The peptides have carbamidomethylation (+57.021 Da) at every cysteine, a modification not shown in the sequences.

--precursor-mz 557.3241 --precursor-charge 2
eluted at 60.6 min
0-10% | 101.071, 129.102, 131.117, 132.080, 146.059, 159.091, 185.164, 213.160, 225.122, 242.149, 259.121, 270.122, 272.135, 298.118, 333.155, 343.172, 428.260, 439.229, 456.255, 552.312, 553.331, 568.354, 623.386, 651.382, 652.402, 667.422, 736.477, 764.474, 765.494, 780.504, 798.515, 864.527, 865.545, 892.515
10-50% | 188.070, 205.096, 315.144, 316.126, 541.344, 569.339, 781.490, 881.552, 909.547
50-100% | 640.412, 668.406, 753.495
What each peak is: y1 (205.096), y2 (333.155), b2 (272.135), b3 (343.172), b4 (456.255), b5 (569.339), b6 (668.406), b7 (781.490), b8 (909.547), y2-H2O (315.144), y2-NH3 (316.126), b4-NH3 (439.229), b5-NH3 (552.312), b6-NH3 (651.382), b8-NH3 (892.515), a4 (428.260), a5 (541.344), a6 (640.412), a7 (753.495), a8 (881.552), internal LV-CO (185.164), internal LV (213.160), internal IQ (242.149), immonium Q (101.071), immonium W (159.091)
Possible sequences:
1. RDALLVIQW (99%)
Modifications: none
Monoisotopic mass: 1112.6342 Da
Intensity explained: 84%
Bond coverage: 7 of 8
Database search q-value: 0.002
Protein's organism: Mus musculus
Peptide ends: one end was not made by the enzyme

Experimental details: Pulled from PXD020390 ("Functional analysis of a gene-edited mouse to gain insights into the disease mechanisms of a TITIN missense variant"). Taxonomy: Mus musculus. Recorded for this sample: material: heart. Enzymatic digestion was performed using trypsin. Data were collected on Q Exactive.